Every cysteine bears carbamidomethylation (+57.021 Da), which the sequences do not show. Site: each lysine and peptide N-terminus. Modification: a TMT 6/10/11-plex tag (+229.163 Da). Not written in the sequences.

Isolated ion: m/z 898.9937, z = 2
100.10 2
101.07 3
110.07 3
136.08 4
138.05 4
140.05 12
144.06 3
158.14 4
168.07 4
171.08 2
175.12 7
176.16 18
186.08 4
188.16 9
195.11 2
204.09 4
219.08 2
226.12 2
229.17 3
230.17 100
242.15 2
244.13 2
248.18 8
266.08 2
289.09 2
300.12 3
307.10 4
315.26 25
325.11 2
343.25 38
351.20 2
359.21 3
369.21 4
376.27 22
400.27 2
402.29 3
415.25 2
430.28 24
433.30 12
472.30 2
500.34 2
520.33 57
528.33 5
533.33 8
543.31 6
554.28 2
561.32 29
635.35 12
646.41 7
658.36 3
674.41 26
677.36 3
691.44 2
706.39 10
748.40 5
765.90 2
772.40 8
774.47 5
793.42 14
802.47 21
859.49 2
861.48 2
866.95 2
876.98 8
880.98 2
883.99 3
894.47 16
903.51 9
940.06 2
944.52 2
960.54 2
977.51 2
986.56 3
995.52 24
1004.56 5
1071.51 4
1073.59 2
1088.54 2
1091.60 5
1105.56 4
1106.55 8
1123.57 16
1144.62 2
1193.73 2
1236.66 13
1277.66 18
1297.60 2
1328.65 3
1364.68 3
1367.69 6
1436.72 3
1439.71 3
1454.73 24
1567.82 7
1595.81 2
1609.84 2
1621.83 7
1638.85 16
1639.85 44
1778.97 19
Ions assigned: imm. Q at 101.07; int(SM) at 219.08; intact tag at 230.17; int(LQ) at 242.15; a1 at 315.26; b1 at 343.25; y1 at 376.27; a2 at 402.29; b2 at 430.28; y2 at 433.30; y3 at 520.33; a3 at 533.33; b3-H2O at 543.31; b3 at 561.32; y4 at 635.35; a4 at 646.41; b4 at 674.41; y5 at 706.39; a5 at 774.47; y6 at 793.42; b5 at 802.47; y7 at 894.47; b6 at 903.51; y8-H2O at 977.51; b7-H2O at 986.56; y8 at 995.52; b7 at 1004.56; b8-H2O at 1073.59; b8 at 1091.60; y9-H2O at 1105.56; y9-NH3 at 1106.55; y9 at 1123.57; b9-H2O at 1144.62; y10 at 1236.66; b10 at 1277.66; b11 at 1364.68; y11 at 1367.69; y12-H2O at 1436.72; y12 at 1454.73
Likeliest peptide: ISMLQTTSADSGK
Estimated confidence: 99%
Elemental formula: C70[13C]8H135N17[15N]2O26S | Monoisotopic mass: 1795.9755 Da | Precursor mass error: -1.5 ppm | Protein: UDENN domain-containing protein (NEMVEDRAFT_v1g200924, A7RR92) | Organism: Nematostella vectensis | Observed mass: 1795.973 Da

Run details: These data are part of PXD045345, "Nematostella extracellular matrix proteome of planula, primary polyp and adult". The sample comes from Nematostella vectensis. The protein sample was treated with trypsin for digestion. Note that the instrument was Q Exactive.